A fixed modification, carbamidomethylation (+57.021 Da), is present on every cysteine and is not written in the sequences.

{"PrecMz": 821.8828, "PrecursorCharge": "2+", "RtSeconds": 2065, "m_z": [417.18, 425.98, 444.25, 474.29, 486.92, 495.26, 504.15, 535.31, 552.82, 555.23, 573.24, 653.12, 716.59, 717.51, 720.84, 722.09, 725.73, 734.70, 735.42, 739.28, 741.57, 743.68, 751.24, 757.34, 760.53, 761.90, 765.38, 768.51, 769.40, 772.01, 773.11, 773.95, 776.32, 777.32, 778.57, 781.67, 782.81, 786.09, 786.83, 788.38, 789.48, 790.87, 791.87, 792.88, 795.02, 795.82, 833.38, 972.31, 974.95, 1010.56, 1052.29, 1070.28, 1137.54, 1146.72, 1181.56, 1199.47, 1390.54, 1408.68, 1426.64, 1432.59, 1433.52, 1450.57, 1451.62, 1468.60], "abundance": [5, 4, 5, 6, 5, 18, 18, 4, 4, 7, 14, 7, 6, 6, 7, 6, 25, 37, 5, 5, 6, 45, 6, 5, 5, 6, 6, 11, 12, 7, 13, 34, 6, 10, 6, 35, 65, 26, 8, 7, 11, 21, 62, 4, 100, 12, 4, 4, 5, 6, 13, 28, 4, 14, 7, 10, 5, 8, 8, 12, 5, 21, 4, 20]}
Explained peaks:
444.25	y3
573.24	y4
757.34	y11 2+
1070.28	b8
1199.47	b9
1468.60	b11
734.70	b11 2+
555.23	y4-H2O
833.38	y6-H2O
495.26	y7-H2O 2+
1052.29	b8-H2O
1181.56	b9-H2O
1450.57	b11-H2O
504.15	b4-NH3 or y7 2+
Match: [Formyl]-TNYNDRYDEIRR (moderate) / T[Formyl]NYNDRYDEIRR (very weak)
The peaks do not settle the modification site.

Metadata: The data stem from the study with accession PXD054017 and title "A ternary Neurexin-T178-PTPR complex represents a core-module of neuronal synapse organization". Species listed for the study: Mus musculus and Rattus norvegicus. Sample conditions: material: brain membrane fraction; treatment: affinity purification with anti-GBRG2; method: Orbitrap Elite, CID top10. The sample was digested using trypsin. Fragment ions were generated by CID. The fragment scans are low resolution (about ±0.5 m/z).